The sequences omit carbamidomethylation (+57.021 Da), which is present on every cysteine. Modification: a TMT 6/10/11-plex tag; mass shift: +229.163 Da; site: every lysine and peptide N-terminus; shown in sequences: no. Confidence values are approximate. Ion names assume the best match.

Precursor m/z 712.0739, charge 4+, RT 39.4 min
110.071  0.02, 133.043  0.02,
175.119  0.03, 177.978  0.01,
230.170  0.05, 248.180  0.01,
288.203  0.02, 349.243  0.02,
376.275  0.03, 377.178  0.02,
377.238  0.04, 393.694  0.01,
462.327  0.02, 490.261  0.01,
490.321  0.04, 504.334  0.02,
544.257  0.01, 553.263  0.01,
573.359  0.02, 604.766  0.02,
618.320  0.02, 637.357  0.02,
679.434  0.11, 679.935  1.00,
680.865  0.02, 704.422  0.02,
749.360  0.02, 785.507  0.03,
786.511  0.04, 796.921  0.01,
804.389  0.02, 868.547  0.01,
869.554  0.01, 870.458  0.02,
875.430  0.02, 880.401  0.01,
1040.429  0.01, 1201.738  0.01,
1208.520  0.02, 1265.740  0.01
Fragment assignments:
whole tag 230.170
y1 175.119
immonium C(cam) 133.043
y10 1208.520
b6 804.389
b7 875.430
y3 377.178
y10++ 604.766
y6 749.360
y5 618.320
y7 880.401
y8 1040.429
y4 490.261
Top candidate: SVEDSGAETLATSCPACMMQISDR, high, 90%
Chemical formula: C110[13C]4H190N31[15N]O44S4; Theoretical neutral mass: 2844.2601 Da; Mass error: +2.2 ppm; Bonds covered: 10 of 23; Source protein: Glycolate oxidase iron-sulfur subunit (DQK91_10495, A0A6P1ZFR7); Location: 382-405; Organism: Oceanidesulfovibrio marinus; Residues whose order the peaks leave open: S1-G6, E8-C14, P15-A16, S22-D23

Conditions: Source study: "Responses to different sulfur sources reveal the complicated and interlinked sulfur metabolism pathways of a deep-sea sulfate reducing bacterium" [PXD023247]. The analysed material came from Oceanidesulfovibrio marinus. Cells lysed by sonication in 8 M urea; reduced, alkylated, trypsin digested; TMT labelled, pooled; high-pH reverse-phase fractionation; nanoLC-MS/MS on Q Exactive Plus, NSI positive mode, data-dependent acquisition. Recorded for this sample: run type: fraction series; strain: CS1; material: cells. Proteolytic enzyme: trypsin. Instrument = Q Exactive Plus; fragmentation = HCD.